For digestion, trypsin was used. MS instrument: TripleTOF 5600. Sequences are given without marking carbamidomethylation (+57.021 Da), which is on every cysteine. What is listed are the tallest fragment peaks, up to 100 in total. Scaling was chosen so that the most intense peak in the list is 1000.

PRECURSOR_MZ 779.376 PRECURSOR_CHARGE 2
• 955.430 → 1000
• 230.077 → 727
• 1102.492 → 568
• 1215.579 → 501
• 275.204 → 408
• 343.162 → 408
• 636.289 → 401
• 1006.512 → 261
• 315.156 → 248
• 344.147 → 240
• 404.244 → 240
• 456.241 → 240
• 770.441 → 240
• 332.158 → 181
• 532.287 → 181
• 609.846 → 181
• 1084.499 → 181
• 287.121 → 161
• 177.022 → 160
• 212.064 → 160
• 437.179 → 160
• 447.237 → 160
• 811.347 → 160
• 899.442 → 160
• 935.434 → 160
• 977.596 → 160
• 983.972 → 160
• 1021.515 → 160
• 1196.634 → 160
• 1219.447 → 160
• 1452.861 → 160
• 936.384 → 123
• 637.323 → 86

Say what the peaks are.
- 275.204: y(2) +KK
- 404.244: y(3) +E
- 955.430: y(8)
- 1102.492: y(9) +F
- 1215.579: y(10) +L
- 230.077: b(2) +DN
- 343.162: b(3) +I
- 456.241: b(4) +L
- 1084.499: y(9)-18
- 212.064: b(2)-18

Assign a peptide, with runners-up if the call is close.
DNILFGSEYDEKK
ID confidence: secure

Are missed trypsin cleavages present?
The sequence shows 1: after K12.

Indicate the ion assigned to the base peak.
The ion y(8) gives the peak at m/z 955.430; it corresponds to the last 8 residues (GSEYDEKK), charge 1+.

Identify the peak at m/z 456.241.
The peak at m/z 456.241 is assigned to b(4), which represents the first 4 residues (DNIL), charge 1+.

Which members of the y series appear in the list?
y2, y3, y8, y9 and y10.